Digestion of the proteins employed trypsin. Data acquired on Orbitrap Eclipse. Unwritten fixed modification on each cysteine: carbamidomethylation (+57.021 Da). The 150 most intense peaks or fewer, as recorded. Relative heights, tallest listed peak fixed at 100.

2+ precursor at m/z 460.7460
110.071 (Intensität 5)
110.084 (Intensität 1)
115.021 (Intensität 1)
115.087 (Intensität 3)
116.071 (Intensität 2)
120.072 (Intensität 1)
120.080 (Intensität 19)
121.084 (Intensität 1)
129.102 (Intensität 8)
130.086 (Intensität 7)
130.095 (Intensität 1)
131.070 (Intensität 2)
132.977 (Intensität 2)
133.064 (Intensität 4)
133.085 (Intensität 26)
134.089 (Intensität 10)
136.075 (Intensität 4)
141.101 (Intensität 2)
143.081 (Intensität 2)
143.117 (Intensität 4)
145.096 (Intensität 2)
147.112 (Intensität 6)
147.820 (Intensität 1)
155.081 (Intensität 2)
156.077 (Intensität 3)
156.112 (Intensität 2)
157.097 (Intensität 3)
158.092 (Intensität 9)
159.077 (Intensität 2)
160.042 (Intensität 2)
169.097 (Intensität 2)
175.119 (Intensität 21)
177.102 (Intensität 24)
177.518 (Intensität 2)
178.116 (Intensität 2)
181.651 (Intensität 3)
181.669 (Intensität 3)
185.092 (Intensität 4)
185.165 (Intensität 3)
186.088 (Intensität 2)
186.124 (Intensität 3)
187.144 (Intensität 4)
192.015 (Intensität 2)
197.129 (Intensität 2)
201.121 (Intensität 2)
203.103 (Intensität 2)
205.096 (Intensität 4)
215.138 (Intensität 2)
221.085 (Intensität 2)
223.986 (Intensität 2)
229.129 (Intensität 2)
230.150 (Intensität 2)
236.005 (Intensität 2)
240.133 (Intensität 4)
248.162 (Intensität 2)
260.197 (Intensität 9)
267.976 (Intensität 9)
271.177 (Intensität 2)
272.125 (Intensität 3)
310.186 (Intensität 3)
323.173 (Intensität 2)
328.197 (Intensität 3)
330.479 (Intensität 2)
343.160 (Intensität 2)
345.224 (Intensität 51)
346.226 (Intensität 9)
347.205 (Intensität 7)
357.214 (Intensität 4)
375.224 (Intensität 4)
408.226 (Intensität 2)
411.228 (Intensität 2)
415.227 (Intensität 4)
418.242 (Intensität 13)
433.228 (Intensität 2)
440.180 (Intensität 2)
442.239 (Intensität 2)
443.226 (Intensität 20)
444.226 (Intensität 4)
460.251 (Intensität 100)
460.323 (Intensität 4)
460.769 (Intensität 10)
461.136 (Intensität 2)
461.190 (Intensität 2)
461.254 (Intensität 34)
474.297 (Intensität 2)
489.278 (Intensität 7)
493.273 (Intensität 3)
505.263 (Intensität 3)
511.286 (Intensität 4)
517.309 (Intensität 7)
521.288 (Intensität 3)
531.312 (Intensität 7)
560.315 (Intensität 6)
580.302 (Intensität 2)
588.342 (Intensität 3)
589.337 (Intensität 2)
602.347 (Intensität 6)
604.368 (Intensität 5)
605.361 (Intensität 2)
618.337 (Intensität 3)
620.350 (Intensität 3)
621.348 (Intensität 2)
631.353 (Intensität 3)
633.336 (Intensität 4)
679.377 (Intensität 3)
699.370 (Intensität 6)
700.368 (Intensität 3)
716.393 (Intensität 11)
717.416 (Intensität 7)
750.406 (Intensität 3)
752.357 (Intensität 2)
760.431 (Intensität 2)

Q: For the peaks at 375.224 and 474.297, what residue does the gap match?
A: The gap is 99.073, which matches valine (V), residue mass 99.068.

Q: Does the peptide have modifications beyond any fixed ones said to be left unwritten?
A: None to report.

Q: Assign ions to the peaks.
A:
- y1 +K, 147.112
- y2 +I, 260.197
- y3 +D, 375.224
- y4 +V, 474.297
- y5 +G, 531.312
- y6 +A, 602.347
- y7 +N, 716.393
- b2 +GF, 205.096
- y1-18, 129.102
- y1-17, 130.086
- y3-18, 357.214
- y7-17, 699.370
- a2, 177.102
- internal-GVD, 272.125
- internal-AGVD, 343.160
- imm(F), 120.080
- imm(F) isotope, 121.084
- y7-17 isotope, 700.368

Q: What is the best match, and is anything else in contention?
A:
1. GFNAGVDIK [99%]
Probably mixed in: APAATVPAAAAAAATR/3 at m/z 460.92, with b2 169.097, y1 175.119, b3 240.133, y3 347.205, y4 418.242, y5 489.278, b6 511.286, y6 560.315, y7 631.353, b8 679.377